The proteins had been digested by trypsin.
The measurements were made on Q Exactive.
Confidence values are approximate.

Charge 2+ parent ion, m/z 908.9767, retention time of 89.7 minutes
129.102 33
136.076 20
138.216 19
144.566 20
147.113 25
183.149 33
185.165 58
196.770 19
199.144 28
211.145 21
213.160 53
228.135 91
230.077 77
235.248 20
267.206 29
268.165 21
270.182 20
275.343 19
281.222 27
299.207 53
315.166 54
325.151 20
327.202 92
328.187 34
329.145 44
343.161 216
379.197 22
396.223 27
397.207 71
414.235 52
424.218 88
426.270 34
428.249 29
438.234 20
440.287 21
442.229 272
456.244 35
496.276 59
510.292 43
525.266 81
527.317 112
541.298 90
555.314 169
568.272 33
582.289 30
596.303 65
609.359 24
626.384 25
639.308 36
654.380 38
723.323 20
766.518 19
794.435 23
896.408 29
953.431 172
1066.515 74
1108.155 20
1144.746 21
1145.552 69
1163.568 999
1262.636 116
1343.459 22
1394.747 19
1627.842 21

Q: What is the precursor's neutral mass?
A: 1815.939 Da, i.e. (m/z − 1.00728) × 2.

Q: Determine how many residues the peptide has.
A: Residue count: 19.

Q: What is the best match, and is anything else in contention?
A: VLDGGLVPIGGNEATGGYK
Certainty: 99%

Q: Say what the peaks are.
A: 147.113 y1, 424.218 y4, 525.266 y5, 596.303 y6, 896.408 y9, 953.431 y10, 1066.515 y11, 1163.568 y12, 582.289 y12++, 1262.636 y13, 213.160 b2, 328.187 b3, 442.229 b5, 555.314 b6, 654.380 b7, 129.102 y1-H2O, 1145.552 y12-H2O, 185.165 a2, 414.235 a5, 527.317 a6, 626.384 a7, 183.149 int. PI-CO, 211.145 int. PI, 228.135 int. GGL, 230.077 int. DGG, 268.165 int. PIG, 270.182 int. GLV, 327.202 int. GGLV, 343.161 int. LDGG, 568.272 int. PIGGNE, 136.076 imm(Y)

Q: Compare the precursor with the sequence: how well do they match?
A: From the calculated m/z, 908.9756, an error of +1.2 ppm follows.